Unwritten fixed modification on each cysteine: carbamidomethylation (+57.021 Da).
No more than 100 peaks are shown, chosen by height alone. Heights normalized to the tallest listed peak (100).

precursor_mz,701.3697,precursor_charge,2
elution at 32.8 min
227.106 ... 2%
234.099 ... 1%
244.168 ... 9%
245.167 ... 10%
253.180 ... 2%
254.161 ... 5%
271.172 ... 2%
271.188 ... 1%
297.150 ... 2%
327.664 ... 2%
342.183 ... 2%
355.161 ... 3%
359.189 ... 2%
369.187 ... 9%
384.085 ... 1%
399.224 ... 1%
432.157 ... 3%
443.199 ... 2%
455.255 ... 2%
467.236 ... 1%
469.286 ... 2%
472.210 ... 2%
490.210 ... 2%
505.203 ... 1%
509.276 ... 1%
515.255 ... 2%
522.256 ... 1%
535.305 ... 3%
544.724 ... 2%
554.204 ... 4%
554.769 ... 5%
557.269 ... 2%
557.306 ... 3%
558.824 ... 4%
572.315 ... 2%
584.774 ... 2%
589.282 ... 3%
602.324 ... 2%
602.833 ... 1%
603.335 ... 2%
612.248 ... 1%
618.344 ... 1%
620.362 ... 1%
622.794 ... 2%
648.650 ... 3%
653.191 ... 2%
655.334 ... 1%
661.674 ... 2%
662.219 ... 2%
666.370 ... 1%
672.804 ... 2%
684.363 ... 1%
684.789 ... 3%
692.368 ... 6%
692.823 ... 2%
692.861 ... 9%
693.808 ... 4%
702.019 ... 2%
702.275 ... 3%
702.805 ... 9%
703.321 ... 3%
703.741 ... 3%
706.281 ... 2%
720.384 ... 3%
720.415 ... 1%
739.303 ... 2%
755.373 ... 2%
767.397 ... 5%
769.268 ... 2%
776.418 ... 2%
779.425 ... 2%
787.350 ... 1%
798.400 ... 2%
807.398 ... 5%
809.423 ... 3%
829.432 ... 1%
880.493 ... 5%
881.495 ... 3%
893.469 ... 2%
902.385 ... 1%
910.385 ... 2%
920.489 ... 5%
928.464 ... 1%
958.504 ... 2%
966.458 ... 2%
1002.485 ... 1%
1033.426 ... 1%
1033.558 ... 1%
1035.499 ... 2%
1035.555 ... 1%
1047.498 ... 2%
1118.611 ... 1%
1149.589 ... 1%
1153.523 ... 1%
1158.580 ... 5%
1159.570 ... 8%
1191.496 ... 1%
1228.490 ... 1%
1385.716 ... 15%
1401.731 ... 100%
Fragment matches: 244.17 y2 | 254.16 b2 | 327.66 b6++ | 359.19 y3 | 369.19 b3 | 522.26 y4 | 692.37 p-H2O++ | 692.86 p-NH3++ | 767.40 b7 | 880.49 b8 | 881.50 b8 13C | 1033.56 y9 | 1158.58 b10 | 1401.73 p
Peptide candidates:
1) RPN[Deamidated]GDLLIYDPK | 98%
PTMs: deamidation on N3; Elemental formula: C63H100N16O20; Matched intensity: 44%; Bonds covered: 7 of 11; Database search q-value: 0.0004; Protein: Pyocin large subunit family protein (CCNA_03826, A0A0H3CE66); Protein positions: 123-134; Species: Caulobacter vibrioides; Neutral mass: 1400.725 Da

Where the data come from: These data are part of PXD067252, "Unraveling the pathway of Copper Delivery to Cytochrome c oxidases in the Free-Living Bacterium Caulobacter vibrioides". The sample originates from Caulobacter vibrioides NA1000. Sample details: strain: NA1000; material: whole cells. Enzyme used for proteolysis: trypsin. Instrument: timsTOF Pro.